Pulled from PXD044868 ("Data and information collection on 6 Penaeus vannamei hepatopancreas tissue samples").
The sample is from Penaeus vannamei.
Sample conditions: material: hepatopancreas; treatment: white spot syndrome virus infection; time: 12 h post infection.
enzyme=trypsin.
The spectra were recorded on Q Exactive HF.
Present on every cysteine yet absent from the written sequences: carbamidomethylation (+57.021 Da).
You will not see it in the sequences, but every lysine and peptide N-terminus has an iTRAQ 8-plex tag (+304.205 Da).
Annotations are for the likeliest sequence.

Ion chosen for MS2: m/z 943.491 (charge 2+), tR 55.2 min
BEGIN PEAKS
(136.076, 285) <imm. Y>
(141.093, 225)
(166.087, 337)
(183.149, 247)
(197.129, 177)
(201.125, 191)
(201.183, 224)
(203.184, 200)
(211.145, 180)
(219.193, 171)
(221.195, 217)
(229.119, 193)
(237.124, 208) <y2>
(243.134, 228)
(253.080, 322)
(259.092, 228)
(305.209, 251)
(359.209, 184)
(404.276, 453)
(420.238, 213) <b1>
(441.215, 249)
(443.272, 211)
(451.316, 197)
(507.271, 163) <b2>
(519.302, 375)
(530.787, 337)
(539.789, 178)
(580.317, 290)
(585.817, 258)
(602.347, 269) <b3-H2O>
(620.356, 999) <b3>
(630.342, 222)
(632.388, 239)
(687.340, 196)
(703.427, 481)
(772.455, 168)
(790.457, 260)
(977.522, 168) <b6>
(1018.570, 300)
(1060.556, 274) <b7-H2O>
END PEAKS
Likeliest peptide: DSLPPYTVEELTFA (prob. 75%)
Measured neutral mass: 1884.967 Da